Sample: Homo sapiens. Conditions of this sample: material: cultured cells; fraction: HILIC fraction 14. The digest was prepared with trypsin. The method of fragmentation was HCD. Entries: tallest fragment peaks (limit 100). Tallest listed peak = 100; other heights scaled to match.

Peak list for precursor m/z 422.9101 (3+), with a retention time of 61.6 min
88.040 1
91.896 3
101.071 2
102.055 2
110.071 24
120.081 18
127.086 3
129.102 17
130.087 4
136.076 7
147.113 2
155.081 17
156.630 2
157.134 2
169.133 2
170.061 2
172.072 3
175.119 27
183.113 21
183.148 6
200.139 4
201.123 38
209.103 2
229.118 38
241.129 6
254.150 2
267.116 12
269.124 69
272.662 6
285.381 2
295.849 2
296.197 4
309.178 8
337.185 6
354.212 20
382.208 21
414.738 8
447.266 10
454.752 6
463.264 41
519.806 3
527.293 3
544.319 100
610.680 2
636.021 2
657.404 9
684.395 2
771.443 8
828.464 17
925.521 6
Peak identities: {"y1": 175.119, "y4": 447.266, "y5": 544.319, "y5^2": 272.662, "y6": 657.404, "y7": 771.443, "y8": 828.464, "y8^2": 414.738, "y9": 925.521, "y9^2": 463.264, "y9^3": 309.178, "y10^2": 519.806, "b2": 229.118, "y5-NH3": 527.293, "y9-NH3^2": 454.752, "a2": 201.123, "int PG-CO": 127.086, "int PG": 155.081, "int GN": 172.072, "int PGN": 269.124, "int LPGN": 382.208, "D immonium": 88.040}
Assignment: LDLPGNLPGSKR
How sure: 99%
Mods: none
Mass error: -0.6 ppm
Protein match: Proliferation marker protein Ki-67 (MKI67, P46013)
Position in protein: 2290-2301
Protein's organism: Homo sapiens
Order not shown by the fragments: L1-D2, G9-K11